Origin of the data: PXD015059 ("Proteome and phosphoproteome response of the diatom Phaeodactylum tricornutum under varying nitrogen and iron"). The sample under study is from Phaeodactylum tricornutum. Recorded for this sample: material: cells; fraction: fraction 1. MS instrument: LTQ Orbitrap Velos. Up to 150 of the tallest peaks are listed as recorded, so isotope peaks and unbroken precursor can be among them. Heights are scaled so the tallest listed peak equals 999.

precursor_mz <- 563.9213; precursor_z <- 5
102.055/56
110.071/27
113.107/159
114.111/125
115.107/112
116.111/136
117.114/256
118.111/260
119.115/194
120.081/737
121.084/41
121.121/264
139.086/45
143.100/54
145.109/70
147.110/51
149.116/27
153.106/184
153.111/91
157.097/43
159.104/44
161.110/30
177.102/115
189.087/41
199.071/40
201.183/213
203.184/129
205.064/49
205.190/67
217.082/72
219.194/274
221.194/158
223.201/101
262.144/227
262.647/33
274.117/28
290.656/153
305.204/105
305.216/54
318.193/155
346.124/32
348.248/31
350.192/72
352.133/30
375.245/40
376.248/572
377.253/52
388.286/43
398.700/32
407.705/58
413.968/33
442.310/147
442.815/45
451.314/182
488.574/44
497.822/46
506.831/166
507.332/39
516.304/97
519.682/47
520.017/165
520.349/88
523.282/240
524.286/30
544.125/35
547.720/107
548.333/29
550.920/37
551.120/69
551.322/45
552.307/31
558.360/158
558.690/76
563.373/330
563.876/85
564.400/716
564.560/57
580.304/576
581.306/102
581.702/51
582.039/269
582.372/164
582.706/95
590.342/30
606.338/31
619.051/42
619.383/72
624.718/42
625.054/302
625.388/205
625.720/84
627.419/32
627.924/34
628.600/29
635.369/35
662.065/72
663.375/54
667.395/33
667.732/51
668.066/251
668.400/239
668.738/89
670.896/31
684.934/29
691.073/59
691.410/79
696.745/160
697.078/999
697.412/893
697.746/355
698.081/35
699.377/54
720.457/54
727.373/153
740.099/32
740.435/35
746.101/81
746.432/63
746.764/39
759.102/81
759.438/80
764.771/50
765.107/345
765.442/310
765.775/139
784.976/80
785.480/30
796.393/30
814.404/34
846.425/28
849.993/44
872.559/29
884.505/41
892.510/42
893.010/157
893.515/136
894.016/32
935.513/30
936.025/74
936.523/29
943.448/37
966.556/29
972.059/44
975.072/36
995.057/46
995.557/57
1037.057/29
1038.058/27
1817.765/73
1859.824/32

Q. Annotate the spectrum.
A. 451.314 y1 +K(+304.21), 442.310 y2^2+ +K(+304.21), 506.831 y3^2+ +E, 520.017 y5^3+ +K(+304.21)L, 558.360 y6^3+ +D, 872.559 y7^2+ +A, 582.039 y7^3+, 625.054 y8^3+ +E, 668.066 y9^3+ +E, 697.078 y10^3+ +S, 746.101 y11^3+ +F, 765.107 y12^3+ +G, 376.248 b1 +(+304.21)-A, 523.282 b2 +M(+15.99), 580.304 b3 +G, 727.373 b4 +F, 814.404 b5 +S, 943.448 b6 +E, 497.822 y3-H2O^2+, 516.304 b3-CH4SO, 663.375 b4-CH4SO, 796.393 b5-H2O, 552.307 a3, 699.377 a4, 551.120 precursor-CH4SO^5+, 189.087 internal SE-CO, 199.071 internal SE-H2O, 205.064 internal M(+15.99)G, 217.082 internal SE, 346.124 internal SEE, 352.133 internal M(+15.99)GF, 548.333 internal DK(+304.21), 102.055 immonium E, 305.216 cleaved tag, 113.107 reporter ion, 114.111 reporter ion, 115.107 reporter ion, 116.111 reporter ion, 117.114 reporter ion, 118.111 reporter ion, 119.115 reporter ion, 121.121 reporter ion, 377.253 b1 isotope, 442.815 y2^2+ isotope, 507.332 y3^2+ isotope, 520.349 y5^3+ isotope, 524.286 b2 isotope, 551.322 precursor-CH4SO^5+ isotope, 558.690 y6^3+ isotope, 581.306 b3 isotope, 582.372 y7^3+ isotope, 582.706 y7^3+ 2nd isotope, 625.388 y8^3+ isotope, 625.720 y8^3+ 2nd isotope, 668.400 y9^3+ isotope, 668.738 y9^3+ 2nd isotope, 697.412 y10^3+ isotope, 697.746 y10^3+ 2nd isotope, 698.081 y10^3+ 3rd isotope, 746.432 y11^3+ isotope, 746.764 y11^3+ 2nd isotope, 765.442 y12^3+ isotope, 765.775 y12^3+ 2nd isotope

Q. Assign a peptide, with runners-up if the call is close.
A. (+304.21)-AM(+15.99)GFSEEADK(+304.21)LEK(+304.21)K(+304.21) (99%)